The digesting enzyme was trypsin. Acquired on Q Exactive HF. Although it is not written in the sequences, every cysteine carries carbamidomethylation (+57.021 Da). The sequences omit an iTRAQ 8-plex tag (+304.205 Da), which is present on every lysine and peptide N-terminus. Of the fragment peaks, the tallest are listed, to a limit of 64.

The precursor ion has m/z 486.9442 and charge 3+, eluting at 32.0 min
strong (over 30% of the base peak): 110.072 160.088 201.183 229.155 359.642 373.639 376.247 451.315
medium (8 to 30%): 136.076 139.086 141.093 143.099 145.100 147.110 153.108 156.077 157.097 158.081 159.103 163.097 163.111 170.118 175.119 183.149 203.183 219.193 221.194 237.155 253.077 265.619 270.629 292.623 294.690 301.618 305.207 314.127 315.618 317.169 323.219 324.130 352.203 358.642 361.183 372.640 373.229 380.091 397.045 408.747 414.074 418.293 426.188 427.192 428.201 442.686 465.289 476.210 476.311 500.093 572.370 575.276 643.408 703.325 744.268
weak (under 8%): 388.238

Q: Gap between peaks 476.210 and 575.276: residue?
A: The step is 99.066; valine (V) has residue mass 99.068 and matches it.

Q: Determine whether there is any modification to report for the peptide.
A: None to report.

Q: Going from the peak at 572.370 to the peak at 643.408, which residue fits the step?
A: The gap equals 71.038 and corresponds to alanine (A), which has a residue mass of 71.037.

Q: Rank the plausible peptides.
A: APVAIQVDGER
Reliability: 0.99
Alternatives: n/a

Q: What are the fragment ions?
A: 175.119 (y1) | 361.183 (y3) | 376.247 (b1) | 476.210 (y4) | 572.370 (b3) | 575.276 (y5) | 643.408 (b4)

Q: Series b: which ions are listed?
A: b1, b3 and b4.